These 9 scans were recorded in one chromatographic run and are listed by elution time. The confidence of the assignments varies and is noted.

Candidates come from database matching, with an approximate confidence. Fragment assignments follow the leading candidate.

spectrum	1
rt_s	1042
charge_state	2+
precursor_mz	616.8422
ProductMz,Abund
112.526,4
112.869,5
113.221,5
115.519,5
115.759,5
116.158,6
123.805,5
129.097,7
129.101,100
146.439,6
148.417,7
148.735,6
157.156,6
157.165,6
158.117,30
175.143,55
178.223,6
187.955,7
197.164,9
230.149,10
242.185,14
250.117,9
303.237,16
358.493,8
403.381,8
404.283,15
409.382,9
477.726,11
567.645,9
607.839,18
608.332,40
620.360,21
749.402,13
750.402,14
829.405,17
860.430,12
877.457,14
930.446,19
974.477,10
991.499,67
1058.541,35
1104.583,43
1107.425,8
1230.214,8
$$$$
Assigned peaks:
m/z 749.402: y6
m/z 991.499: y8 +QN
m/z 1104.583: y9 +I
m/z 242.185: b2 +KI
m/z 974.477: y8-NH3
m/z 607.839: precursor-H2O++
m/z 608.332: precursor-NH3++
Assignment: KIQNTPRGYR
Estimated confidence: 55%
Close rivals: nothing close
Observed mass: 1231.670 Da

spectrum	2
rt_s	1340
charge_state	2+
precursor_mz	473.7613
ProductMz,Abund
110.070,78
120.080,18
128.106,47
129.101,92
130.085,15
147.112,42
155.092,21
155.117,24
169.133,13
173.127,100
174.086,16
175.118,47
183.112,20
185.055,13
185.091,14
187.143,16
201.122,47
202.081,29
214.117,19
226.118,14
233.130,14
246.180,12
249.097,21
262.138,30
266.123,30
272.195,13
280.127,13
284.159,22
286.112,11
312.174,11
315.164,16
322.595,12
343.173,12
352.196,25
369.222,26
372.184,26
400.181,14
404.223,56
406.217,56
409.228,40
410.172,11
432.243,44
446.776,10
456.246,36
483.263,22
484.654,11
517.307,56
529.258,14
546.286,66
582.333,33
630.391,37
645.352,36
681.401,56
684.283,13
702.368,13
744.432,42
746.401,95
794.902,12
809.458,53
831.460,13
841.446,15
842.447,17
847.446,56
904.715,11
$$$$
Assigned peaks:
m/z 147.112: y1 +K
m/z 262.138: y2 +D
m/z 432.243: y4 +GI
m/z 546.286: y5 +N
m/z 645.352: y6 +V
m/z 746.401: y7 +T
m/z 847.446: y8 +T
m/z 201.122: b2 +VT
m/z 129.101: y1-H2O
m/z 130.085: y1-NH3
m/z 529.258: y5-NH3
m/z 183.112: b2-H2O
m/z 284.159: b3-H2O
m/z 173.127: a2
m/z 315.164: internal-TVN
m/z 372.184: internal-TVNG
m/z 400.181: internal-NGID
Assignment: VTTVNGIDK
Estimated confidence: 99%
Close rivals: nothing close
Modifications: none | Molecular formula: C40H71N11O15 | Cleavages seen: 7 of 8 | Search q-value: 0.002 | Observed mass: 945.508 Da | Stretches of unproven order: G6-I7

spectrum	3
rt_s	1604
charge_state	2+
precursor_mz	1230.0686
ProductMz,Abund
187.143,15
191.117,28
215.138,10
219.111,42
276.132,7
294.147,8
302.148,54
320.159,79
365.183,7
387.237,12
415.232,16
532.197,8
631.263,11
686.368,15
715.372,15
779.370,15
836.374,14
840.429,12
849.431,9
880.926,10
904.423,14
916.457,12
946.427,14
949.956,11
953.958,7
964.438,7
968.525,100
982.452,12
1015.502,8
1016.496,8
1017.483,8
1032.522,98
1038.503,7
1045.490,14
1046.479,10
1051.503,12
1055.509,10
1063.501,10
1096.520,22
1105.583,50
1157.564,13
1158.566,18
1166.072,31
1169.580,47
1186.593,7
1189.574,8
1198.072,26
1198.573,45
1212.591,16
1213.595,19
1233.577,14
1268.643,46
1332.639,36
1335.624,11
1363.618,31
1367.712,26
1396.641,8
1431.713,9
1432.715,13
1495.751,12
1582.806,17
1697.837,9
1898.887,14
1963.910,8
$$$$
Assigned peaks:
m/z 294.147: y2 +M(+15.99)K
m/z 365.183: y3 +A
m/z 1096.520: y9
m/z 1233.577: y10 +H
m/z 1396.641: y11 +Y
m/z 219.111: b2 +AF
m/z 320.159: b3 +T
m/z 836.374: b8
m/z 964.438: b9 +Q
m/z 1063.501: b10 +V
m/z 1363.618: b12 +YH
m/z 779.370: y7-CH4SO
m/z 982.452: y8-NH3
m/z 1032.522: y9-CH4SO
m/z 1169.580: y10-CH4SO
m/z 1332.639: y11-CH4SO
m/z 1431.713: y12-CH4SO
m/z 302.148: b3-H2O
m/z 415.232: b4-H2O
m/z 946.427: b9-H2O
m/z 1045.490: b10-H2O
m/z 1046.479: b10-NH3
m/z 191.117: a2
m/z 1335.624: a12
m/z 1198.072: precursor-CH4SO++
m/z 1198.573: precursor-CH4SO++ 13C
m/z 1432.715: y12-CH4SO 13C
Assignment: AFTISDNSQVYHPRPM(+15.99)YAAM(+15.99)K
Estimated confidence: 90%
Close rivals: nothing close
Modifications: oxidation on M16 and oxidation on M20 | Molecular formula: C108H163N29O33S2 | Cleavages seen: 9 of 20 | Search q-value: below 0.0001 | Observed mass: 2458.123 Da | Stretches of unproven order: A1-F2, I4-S8, P13-A18, M20-K21

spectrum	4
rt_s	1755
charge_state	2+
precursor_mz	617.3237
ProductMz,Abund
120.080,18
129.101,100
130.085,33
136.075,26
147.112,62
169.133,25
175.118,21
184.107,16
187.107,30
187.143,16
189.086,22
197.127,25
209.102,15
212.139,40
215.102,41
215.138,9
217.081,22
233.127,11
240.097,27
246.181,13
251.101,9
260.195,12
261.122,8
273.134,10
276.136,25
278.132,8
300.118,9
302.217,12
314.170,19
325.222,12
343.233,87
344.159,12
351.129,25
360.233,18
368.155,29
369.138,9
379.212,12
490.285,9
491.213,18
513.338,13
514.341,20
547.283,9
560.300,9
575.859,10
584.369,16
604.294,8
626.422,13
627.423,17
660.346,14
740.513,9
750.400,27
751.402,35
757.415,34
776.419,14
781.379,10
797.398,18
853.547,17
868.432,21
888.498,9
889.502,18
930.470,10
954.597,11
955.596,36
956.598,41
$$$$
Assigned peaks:
m/z 147.112: y1 +K
m/z 547.283: y5
m/z 757.415: y7 +PI
m/z 379.212: y7++
m/z 215.102: b2 +DV
m/z 314.170: b3 +V
m/z 129.101: y1-H2O
m/z 130.085: y1-NH3
m/z 187.107: a2
m/z 136.075: Y immonium
Assignment: DVVYPISAQNK
Estimated confidence: 65%
Close rivals: nothing close
Observed mass: 1232.633 Da

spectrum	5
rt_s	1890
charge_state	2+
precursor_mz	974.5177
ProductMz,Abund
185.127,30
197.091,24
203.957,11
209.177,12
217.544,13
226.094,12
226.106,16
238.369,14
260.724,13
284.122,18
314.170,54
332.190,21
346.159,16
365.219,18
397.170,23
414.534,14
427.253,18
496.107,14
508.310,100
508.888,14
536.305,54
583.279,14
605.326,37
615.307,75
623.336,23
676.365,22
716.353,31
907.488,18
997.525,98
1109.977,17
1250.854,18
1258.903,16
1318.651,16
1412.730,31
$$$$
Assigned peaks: none made
Assignment: no peptide assigned
Observed mass: 1947.021 Da

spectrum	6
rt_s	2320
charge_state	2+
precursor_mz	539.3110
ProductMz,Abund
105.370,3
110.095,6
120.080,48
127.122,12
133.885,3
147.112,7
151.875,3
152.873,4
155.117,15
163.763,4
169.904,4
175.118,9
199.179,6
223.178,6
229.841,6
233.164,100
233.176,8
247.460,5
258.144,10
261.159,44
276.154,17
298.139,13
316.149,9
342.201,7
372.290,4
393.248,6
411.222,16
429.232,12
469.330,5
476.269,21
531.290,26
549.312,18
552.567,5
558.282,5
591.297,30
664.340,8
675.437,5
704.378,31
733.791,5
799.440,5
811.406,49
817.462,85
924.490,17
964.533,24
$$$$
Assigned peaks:
m/z 147.112: y1 +K
m/z 276.154: y2 +E
m/z 476.269: y4 +SI
m/z 591.297: y5 +D
m/z 704.378: y6 +I
m/z 817.462: y7 +L
m/z 964.533: y8 +F
m/z 261.159: b2 +IF
m/z 258.144: y2-H2O
m/z 233.164: a2
m/z 298.139: internal-IDS-H2O
m/z 316.149: internal-IDS
m/z 342.201: internal-LID
m/z 429.232: internal-LIDS
m/z 120.080: F immonium
Assignment: IFLIDSIEK
Estimated confidence: 99%
Close rivals: nothing close
Modifications: none | Molecular formula: C51H84N10O15 | Cleavages seen: 7 of 8 | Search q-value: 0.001 | Observed mass: 1076.607 Da | Stretches of unproven order: S6-I7

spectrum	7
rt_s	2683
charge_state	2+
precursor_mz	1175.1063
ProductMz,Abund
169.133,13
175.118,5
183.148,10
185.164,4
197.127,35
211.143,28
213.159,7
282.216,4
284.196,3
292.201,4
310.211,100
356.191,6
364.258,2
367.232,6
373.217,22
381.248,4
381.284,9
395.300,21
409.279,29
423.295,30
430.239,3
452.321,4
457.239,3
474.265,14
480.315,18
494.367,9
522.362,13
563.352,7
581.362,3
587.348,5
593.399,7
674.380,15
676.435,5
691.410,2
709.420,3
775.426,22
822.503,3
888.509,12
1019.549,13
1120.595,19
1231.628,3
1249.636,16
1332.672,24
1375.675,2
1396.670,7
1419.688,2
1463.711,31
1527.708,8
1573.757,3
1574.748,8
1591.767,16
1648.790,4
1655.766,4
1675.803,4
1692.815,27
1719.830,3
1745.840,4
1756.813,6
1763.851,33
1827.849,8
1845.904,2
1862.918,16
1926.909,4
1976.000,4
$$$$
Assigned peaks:
m/z 175.118: y1 +R
m/z 373.217: y3 +PT
m/z 474.265: y4 +T
m/z 587.348: y5 +L
m/z 674.380: y6 +S
m/z 775.426: y7 +T
m/z 888.509: y8 +I
m/z 1019.549: y9 +M
m/z 1120.595: y10 +T
m/z 1249.636: y11 +E
m/z 1396.670: y12 +M(+15.99)
m/z 1527.708: y13 +M
m/z 1655.766: y14 +Q
m/z 1756.813: y15 +T
m/z 1827.849: y16 +A
m/z 1926.909: y17 +V
m/z 211.143: b2 +IP
m/z 310.211: b3 +V
m/z 423.295: b4 +I
m/z 522.362: b5 +V
m/z 593.399: b6 +A
m/z 822.503: b8 +TQ
m/z 356.191: y3-NH3
m/z 457.239: y4-NH3
m/z 1231.628: y11-H2O
m/z 1332.672: y12-CH4SO
m/z 1463.711: y13-CH4SO
m/z 1591.767: y14-CH4SO
m/z 1692.815: y15-CH4SO
m/z 1763.851: y16-CH4SO
m/z 1862.918: y17-CH4SO
m/z 1976.000: y18-CH4SO
m/z 292.201: b3-H2O
m/z 676.435: b7-H2O
m/z 1745.840: b16-NH3
m/z 183.148: a2
m/z 282.216: a3
m/z 395.300: a4
m/z 494.367: a5
m/z 169.133: internal-PV-CO
m/z 185.164: internal-VI-CO
m/z 197.127: internal-PV
m/z 213.159: internal-VI
m/z 284.196: internal-IVA
m/z 409.279: internal-PVIV
m/z 480.315: internal-PVIVA
m/z 581.362: internal-PVIVAT
Assignment: IPVIVATQMM(+15.99)ETMITSLTPTR
Estimated confidence: 95%
Close rivals: nothing close
Modifications: oxidation on M10 | Molecular formula: C101H177N25O32S3 | Cleavages seen: 18 of 20 | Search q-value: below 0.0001 | Observed mass: 2348.198 Da | Stretches of unproven order: I1-P2, P19-T20

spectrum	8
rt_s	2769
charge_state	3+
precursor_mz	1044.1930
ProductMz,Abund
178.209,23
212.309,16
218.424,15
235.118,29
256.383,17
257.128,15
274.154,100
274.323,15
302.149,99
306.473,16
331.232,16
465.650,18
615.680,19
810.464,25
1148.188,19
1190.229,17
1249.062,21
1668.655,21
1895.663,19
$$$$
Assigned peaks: none made
Assignment: unknown
Observed mass: 3129.557 Da

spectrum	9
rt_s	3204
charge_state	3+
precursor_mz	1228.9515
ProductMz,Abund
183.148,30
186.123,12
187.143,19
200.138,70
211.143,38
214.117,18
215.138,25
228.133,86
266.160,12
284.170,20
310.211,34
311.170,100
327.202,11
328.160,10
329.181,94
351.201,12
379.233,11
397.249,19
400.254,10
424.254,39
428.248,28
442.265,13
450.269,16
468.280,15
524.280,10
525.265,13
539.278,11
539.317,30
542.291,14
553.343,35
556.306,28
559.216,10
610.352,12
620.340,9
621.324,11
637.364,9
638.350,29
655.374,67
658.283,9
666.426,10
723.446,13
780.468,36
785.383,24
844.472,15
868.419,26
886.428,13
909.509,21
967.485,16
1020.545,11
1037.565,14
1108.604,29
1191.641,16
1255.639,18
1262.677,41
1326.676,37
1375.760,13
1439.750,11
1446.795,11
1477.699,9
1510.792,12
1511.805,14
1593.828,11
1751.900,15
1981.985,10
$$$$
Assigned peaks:
m/z 284.170: y2 +HK
m/z 553.343: y5 +GVL
m/z 666.426: y6 +I
m/z 723.446: y7 +G
m/z 780.468: y8 +G
m/z 909.509: y9 +E
m/z 1037.565: y10 +Q
m/z 1108.604: y11 +A
m/z 1255.639: y12 +M(+15.99)
m/z 1326.676: y13 +A
m/z 1439.750: y14 +I
m/z 1510.792: y15 +A
m/z 228.133: b2 +NI
m/z 329.181: b3 +T
m/z 442.265: b4 +L
m/z 556.306: b5 +N
m/z 655.374: b6 +V
m/z 266.160: y2-H2O
m/z 1020.545: y10-NH3
m/z 1191.641: y12-CH4SO
m/z 1262.677: y13-CH4SO
m/z 1375.760: y14-CH4SO
m/z 1446.795: y15-CH4SO
m/z 311.170: b3-H2O
m/z 424.254: b4-H2O
m/z 539.278: b5-NH3
m/z 637.364: b6-H2O
m/z 638.350: b6-NH3
m/z 200.138: a2
m/z 183.148: internal-PI-CO
m/z 186.123: internal-NV-CO
m/z 187.143: internal-IT-CO
m/z 211.143: internal-PI
m/z 214.117: internal-NV
m/z 215.138: internal-IT
m/z 310.211: internal-VPI
m/z 327.202: internal-LNV
m/z 428.248: internal-TLNV
m/z 468.280: internal-PIVSA
m/z 539.317: internal-PIVSAA
m/z 1511.805: y15 13C
Assignment: NITLNVPIVSAAM(+15.99)DTVTESAMAIAM(+15.99)AQEGGIGVLHK
Estimated confidence: 60%
Close rivals: NITLNVPIVSAAMDTVTESAM(+15.99)AIAM(+15.99)AQEGGIGVLHK - 35%
Observed mass: 3683.833 Da

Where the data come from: Sampled organism(s): Flavobacterium johnsoniae UW101. The sample: strain: UW101; material: soluble fraction; extract: SDS-PAGE gel bands, trypsin digest. The protease here was trypsin. Note that the instrument was Orbitrap Fusion Lumos.